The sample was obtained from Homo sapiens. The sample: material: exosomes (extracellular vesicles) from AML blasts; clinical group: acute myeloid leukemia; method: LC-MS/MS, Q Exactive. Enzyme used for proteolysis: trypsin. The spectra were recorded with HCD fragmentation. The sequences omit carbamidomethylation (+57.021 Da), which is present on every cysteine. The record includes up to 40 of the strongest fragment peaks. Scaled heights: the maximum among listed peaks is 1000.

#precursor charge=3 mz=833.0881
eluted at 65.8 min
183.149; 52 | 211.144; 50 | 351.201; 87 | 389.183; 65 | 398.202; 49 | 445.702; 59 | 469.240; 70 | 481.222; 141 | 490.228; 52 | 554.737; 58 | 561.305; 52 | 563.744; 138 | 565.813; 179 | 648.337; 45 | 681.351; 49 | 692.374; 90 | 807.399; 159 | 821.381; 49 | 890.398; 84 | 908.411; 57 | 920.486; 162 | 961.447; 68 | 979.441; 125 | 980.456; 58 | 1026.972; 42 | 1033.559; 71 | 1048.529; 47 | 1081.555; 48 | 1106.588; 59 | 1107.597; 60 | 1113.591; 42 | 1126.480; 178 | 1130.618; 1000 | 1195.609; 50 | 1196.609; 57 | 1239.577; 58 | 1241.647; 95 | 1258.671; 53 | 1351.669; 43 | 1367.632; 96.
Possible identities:
#1 DSFKAGGSASAM[+15.9949]LQPLLDNQVGFK | 0.90
Modifications: oxidation on M12
Formula: C109H173N29O36S
Error: +4.2 ppm
Backbone bonds with an ion: 11 of 23
From protein: Proteasome subunit beta type-1 (PSMB1, P20618)
Position in protein: 161-184
Species: Homo sapiens
Annotated peaks:
* 351.201 = y3
* 692.374 = y6
* 807.399 = y7
* 920.486 = y8
* 1033.559 = y9
* 1130.618 = y10
* 565.813 = y10++
* 1258.671 = y11
* 821.381 = b9
* 908.411 = b10
* 979.441 = b11
* 490.228 = b11++
* 1126.480 = b12
* 563.744 = b12++
* 1239.577 = b13
* 1367.632 = b14
* 561.305 = y5-NH3
* 1113.591 = y10-NH3
* 1241.647 = y11-NH3
* 890.398 = b10-H2O
* 445.702 = b10-H2O++
* 961.447 = b11-H2O
* 481.222 = b11-H2O++
* 554.737 = b12-H2O++
* 183.149 = int PL-CO
* 211.144 = int PL
* 389.183 = int M[+15.9949]LQ
* 681.351 = int PLLDNQ